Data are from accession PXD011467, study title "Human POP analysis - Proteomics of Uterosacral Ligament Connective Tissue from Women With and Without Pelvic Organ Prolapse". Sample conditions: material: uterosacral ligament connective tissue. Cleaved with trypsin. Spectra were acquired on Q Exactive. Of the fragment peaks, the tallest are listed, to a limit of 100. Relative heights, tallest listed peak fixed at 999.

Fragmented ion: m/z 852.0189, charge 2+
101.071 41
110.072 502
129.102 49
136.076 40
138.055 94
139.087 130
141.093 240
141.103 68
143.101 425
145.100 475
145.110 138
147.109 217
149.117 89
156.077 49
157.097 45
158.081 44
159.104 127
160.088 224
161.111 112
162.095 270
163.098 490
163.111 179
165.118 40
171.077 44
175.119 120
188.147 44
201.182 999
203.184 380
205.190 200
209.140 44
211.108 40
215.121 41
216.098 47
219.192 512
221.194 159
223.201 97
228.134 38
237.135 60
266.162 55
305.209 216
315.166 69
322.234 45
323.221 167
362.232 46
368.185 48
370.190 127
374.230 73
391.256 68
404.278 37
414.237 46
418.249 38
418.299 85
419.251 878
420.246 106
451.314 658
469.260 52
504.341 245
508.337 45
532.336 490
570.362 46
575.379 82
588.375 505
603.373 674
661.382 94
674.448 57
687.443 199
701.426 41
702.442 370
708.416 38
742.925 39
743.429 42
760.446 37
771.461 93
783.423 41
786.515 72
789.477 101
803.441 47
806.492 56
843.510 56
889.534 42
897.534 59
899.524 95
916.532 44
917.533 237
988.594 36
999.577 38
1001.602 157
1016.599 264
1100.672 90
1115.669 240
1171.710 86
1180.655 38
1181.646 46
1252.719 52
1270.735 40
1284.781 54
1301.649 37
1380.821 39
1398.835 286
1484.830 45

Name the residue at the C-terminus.
It is lysine (K).

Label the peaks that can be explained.
451.31 -> y1 +K(+304.21); 588.38 -> y2 +H; 687.44 -> y3 +V; 786.52 -> y4 +V; 1001.60 -> y6 +SQ; 1100.67 -> y7 +V; 1171.71 -> y8 +A; 1284.78 -> y9 +L; 419.25 -> b1 +(+304.21)-N; 532.34 -> b2 +L; 603.37 -> b3 +A; 702.44 -> b4 +V; 789.48 -> b5 +S; 917.53 -> b6 +Q; 1016.60 -> b7 +V; 1115.67 -> b8 +V; 1252.72 -> b9 +H; 570.36 -> y2-H2O; 897.53 -> y5-NH3; 771.46 -> b5-H2O; 899.52 -> b6-H2O; 999.58 -> b7-NH3; 391.26 -> a1; 504.34 -> a2; 575.38 -> a3; 674.45 -> a4; 889.53 -> a6; 843.51 -> p-NH3²⁺; 209.14 -> internal-VH-CO; 216.10 -> internal-SQ; 228.13 -> internal-QV; 237.14 -> internal-VH; 315.17 -> internal-VSQ; 101.07 -> imm. Q; 110.07 -> imm. H; 305.21 -> cleaved tag

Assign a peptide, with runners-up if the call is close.
(+304.21)-NLAVSQVVHK(+304.21)
Probability correct: 99%
Alternative assignments: none in contention

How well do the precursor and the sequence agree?
The m/z calculates to 852.0248, so the error is -7.0 ppm.

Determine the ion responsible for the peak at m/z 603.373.
The signal at m/z 603.373 is annotated b3: the first 3 residues (NLA), charge 1+.

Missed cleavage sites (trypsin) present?
No missed cleavages.

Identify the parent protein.
Alpha-1-antichymotrypsin (SERPINA3, P01011), residues 351 to 360.